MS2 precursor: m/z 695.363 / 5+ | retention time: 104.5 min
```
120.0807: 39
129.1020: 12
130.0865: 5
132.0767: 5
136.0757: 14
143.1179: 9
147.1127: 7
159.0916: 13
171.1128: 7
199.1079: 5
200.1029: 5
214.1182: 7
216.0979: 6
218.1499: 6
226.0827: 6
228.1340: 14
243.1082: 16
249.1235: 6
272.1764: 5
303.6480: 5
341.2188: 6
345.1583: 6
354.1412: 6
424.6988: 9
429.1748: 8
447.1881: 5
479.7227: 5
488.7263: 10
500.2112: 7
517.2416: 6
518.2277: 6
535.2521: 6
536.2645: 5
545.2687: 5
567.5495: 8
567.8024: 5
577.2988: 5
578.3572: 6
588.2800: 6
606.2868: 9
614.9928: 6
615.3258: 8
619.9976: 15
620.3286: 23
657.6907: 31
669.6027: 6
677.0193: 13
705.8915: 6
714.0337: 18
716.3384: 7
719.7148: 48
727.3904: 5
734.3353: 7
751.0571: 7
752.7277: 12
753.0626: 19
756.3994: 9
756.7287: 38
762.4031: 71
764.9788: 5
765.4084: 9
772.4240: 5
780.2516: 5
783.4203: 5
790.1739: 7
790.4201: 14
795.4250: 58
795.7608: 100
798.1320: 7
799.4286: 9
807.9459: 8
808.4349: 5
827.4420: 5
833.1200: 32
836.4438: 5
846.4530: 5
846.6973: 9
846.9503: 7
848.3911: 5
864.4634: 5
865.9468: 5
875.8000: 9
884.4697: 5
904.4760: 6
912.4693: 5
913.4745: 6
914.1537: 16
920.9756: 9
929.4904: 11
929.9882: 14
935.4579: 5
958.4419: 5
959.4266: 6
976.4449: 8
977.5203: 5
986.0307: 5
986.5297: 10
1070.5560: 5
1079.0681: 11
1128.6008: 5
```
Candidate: QSFTAAQNQLVQWINEAGMAEGGRRAELLRK
How sure: near certain, 99%
Mods: none; Elemental formula: C149H242N48O46S; Share of listed intensity explained: 61%; Precursor neutral mass: 3471.779 Da; Order not fixed by the main ion series: Q1-S2, F3-A5, Q7-N8, N15-E16, G18-E21, G22-R30
Peak identities: 120.0807 F immonium, 129.1020 y1-18, 130.0865 y1-17, 147.1127 y1, 159.0916 W immonium, 200.1029 AQ internal, 216.0979 b2, 228.1340 VQ internal, 243.1082 QN internal, 249.1235 FT internal, 341.2188 QLV internal, 345.1583 b3-18, 447.1881 b4-17, 517.2416 b5-18, 518.2277 b5-17, 535.2521 b5, 578.3572 y10^2+, 588.2800 b6-18, 606.2868 b6, 619.9976 y17^3+, 620.3286 y17^3+ iso1, 657.6907 y18^3+, 716.3384 b7-18, 719.7148 y19^3+, 762.4031 y20^3+, 772.4240 y14^2+, 795.4250 y21^3+, 795.7608 y21^3+ iso1, 799.4286 y15-17^2+, 807.9459 y15^2+, 833.1200 y22^3+, 848.3911 b8, 875.8000 y23^3+, 920.9756 y17-17^2+, 929.4904 y17^2+, 929.9882 y17^2+ iso1, 958.4419 b9-18, 959.4266 b9-17, 976.4449 b9, 977.5203 y18-17^2+, 986.0307 y18^2+, 986.5297 y18^2+ iso1, 1070.5560 y19-17^2+, 1079.0681 y19^2+

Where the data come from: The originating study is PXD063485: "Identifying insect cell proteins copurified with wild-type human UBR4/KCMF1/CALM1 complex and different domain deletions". The sample was obtained from Trichoplusia ni. Sample conditions: strain: High Five cells; material: purified recombinant human UBR4/KCMF1/CALM1 complex with copurified insect proteins; extract: HisTrap affinity and size-exclusion purification. Digestion protease: trypsin. The peptide ions were fragmented by HCD; the mass spectrometer was Orbitrap Exploris 480.